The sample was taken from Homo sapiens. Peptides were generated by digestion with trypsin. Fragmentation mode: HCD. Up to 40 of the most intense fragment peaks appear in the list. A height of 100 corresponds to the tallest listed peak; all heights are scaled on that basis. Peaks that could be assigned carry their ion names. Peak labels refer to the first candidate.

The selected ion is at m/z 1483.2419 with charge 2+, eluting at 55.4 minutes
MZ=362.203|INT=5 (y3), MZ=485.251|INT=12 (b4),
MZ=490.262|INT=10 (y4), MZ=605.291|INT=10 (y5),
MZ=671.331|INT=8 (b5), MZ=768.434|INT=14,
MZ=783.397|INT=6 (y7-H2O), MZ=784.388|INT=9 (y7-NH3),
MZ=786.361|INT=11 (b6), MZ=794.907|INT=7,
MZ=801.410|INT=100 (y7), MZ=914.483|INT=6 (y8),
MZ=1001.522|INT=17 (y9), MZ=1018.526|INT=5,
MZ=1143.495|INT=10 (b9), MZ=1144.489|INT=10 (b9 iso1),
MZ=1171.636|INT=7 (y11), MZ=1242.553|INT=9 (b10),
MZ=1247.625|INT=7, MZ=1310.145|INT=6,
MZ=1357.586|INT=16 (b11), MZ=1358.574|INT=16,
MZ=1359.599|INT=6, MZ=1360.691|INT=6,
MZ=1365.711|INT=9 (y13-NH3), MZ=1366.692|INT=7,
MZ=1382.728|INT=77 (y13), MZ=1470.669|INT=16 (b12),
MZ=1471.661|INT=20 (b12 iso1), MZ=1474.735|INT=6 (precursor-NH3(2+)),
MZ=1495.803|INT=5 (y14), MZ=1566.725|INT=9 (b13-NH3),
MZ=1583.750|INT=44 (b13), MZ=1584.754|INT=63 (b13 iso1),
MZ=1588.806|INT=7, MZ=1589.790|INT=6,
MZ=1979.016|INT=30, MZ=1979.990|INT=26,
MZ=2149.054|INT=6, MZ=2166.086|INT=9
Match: FSIHWDQNDVDLIPNGISIPVDQTNK
Match probability: 99%
Modifications: none; Precursor error: +2.5 ppm; Explained intensity: 76%; Cleavages seen: 15 of 25; Protein match: Probable E3 ubiquitin-protein ligase HERC6 (HERC6, Q8IVU3); Species: Homo sapiens; Neutral mass: 2964.469 Da; Order not fixed by the main ion series: F1-H4, Q7-D9, P14-N15, G16-I17, P20-V21, T24-K26